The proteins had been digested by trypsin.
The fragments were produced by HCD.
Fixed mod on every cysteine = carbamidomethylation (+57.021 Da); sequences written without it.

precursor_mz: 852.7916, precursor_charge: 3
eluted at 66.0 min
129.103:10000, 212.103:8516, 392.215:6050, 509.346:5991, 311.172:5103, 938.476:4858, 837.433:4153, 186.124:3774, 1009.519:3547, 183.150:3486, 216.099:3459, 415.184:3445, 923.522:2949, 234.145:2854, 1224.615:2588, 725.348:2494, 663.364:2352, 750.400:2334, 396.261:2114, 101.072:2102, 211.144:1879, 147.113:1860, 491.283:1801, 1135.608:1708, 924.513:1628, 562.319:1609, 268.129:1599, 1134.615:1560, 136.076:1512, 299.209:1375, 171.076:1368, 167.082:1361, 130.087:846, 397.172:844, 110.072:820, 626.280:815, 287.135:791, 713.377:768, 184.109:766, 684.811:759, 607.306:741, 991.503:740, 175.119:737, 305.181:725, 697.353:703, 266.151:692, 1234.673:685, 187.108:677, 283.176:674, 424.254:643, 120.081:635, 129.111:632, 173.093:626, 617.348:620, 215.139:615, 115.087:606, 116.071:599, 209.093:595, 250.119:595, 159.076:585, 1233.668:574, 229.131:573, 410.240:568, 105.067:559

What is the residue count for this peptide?
The peptide is 26 residues long.

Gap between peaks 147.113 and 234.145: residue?
Observed 87.032, residue mass 87.032, matched to serine (S).

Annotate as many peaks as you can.
147.113: y1; 234.145: y2; 305.181: y3; 392.215: y4; 491.283: y5; 562.319: y6; 663.364: y7; 750.400: y8; 837.433: y9; 938.476: y10; 1009.519: y11; 1224.615: y13; 299.209: b3; 396.261: b4; 509.346: b5; 923.522: b9; 1134.615: b11; 617.348: b12²⁺; 129.103: y1-H2O; 130.087: y1-NH3; 991.503: y11-H2O; 159.076: internal-SA; 173.093: internal-AT; 183.150: internal-PI-CO; 184.109: internal-PN-CO; 186.124: internal-GK; 187.108: internal-VS; 211.144: internal-PI; 212.103: internal-PN; 216.099: internal-SQ; 283.176: internal-GKP; 287.135: internal-SQA; 311.172: internal-PNV; 410.240: internal-PNVV; 415.184: internal-PSTE; 626.280: internal-PSTEPN; 101.072: imm. Q; 1135.608: b11 M+1

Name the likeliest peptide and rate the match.
LGKPIPSTEPNVVSQATSSTAVSASK
Probability: 99%

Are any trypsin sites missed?
No.

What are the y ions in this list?
y1, y2, y3, y4, y5, y6, y7, y8, y9, y10, y11 and y13.

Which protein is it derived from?
Zinc finger RNA-binding protein (ZFR, Q96KR1), residues 416 to 441.